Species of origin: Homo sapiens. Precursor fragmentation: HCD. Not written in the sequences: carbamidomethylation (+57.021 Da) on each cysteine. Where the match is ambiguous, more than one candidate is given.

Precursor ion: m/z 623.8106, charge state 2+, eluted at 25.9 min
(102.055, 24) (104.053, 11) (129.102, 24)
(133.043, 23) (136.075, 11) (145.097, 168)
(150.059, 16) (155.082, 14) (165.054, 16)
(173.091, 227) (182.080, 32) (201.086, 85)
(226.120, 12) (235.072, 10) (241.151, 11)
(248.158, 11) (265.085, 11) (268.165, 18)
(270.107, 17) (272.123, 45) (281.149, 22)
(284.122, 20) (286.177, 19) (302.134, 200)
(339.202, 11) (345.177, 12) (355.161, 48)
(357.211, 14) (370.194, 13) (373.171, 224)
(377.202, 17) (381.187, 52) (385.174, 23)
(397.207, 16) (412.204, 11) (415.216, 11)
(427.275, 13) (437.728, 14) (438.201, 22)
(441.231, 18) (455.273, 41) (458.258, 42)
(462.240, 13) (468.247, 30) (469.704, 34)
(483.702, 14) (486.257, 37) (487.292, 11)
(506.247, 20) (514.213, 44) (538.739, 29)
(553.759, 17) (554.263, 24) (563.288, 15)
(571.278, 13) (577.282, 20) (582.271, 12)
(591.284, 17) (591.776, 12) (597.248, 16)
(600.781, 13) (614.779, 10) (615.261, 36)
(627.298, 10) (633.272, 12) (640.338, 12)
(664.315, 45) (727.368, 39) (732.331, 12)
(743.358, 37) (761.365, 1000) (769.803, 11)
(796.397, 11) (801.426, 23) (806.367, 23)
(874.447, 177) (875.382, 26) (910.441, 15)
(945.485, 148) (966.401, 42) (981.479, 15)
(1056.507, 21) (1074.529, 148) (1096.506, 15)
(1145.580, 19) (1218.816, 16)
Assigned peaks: immonium E at 102.06; y1-H2O at 129.10; a2 at 145.10; b2-H2O at 155.08; b2 at 173.09; internal-AE at 201.09; y2 at 248.16; internal-AEA at 272.12; b3-H2O at 284.12; b3 at 302.13; a4 at 345.18; b4-H2O at 355.16; b4 at 373.17; y3 at 377.20; y7 2+ at 381.19; y8 2+ at 437.73; a5 at 458.26; b5-H2O at 468.25; b5 at 486.26; y4 at 506.25; internal-PSAEE at 514.21; y5 at 577.28; internal-PSAEET at 615.26; y6 at 664.32; y7-H2O at 743.36; y7 at 761.37; y8 at 874.45; y9 at 945.49; y10 at 1074.53
Candidates, best first: {"TAEALPSAEETK": 0.99}
PTMs: none | Molecular formula: C52H87N13O22 | Share of listed intensity explained: 75% | Cleavages seen: 9 of 11 | Species: Homo sapiens | Neutral mass: 1245.607 Da